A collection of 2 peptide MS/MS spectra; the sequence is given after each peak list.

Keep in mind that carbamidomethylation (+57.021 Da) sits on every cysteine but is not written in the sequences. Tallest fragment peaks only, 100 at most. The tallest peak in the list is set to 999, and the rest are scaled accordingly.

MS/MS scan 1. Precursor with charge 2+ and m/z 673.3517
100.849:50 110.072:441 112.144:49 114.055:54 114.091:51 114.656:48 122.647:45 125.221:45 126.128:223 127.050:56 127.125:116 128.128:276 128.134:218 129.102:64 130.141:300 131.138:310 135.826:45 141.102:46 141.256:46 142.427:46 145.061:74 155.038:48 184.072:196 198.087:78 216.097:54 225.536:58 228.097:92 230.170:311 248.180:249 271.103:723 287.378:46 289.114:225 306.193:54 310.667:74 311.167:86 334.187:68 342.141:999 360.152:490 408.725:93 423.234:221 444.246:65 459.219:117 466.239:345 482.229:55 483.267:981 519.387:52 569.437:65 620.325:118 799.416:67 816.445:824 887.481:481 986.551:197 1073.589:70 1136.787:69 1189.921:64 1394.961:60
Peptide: [Carbamyl]-TGSAVAPVHPPNR - confident
Calculated mass: 1344.6898 Da | Taxon: Homo sapiens | Observed mass: 1344.689 Da
Peak assignments: 342.141: b4-H2O, 483.267: y4, 816.445: y7, 271.103: b3-H2O, 360.152: b4, 887.481: y8, 110.072: Imm-H, 466.239: y4-NH3, 289.114: b3, 986.551: y9, 184.072: b2-H2O, 620.325: y5, 459.219: b5, 408.725: y7²⁺, 198.087: internal-GSA-H2O, 145.061: b1, 334.187: internal-PVH, 799.416: y7-NH3, 444.246: y8²⁺, 216.097: internal-GSA

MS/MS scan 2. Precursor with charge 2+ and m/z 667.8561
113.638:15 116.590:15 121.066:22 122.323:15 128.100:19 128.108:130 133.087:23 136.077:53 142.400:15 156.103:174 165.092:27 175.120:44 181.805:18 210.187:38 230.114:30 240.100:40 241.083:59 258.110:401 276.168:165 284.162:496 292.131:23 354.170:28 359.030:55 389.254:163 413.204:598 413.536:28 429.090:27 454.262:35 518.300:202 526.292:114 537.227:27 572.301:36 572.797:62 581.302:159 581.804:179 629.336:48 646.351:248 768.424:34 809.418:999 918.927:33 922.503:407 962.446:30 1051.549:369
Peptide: [Acetyl]-LQEIYQELTR - confident
Calculated mass: 1333.6878 Da | Observed mass: 1333.698 Da
Peak assignments: 809.418: y6, 413.204: b3, 284.162: b2, 922.503: y7, 258.110: internal-QE, 1051.549: y8, 646.351: y5, 518.300: y4, 581.804: y9-H2O²⁺+i, 156.103: b1, 276.168: y2, 389.254: y3, 581.302: y9-H2O²⁺, 128.108: a1, 526.292: b4, 136.077: Imm-Y, 629.336: y5-NH3, 175.120: y1, 240.100: internal-QE-H2O, 230.114: internal-QE-CO, 292.131: internal-YQ

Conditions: Sampled organism(s): Homo sapiens. Protease: trypsin. The fragmentation method was HCD.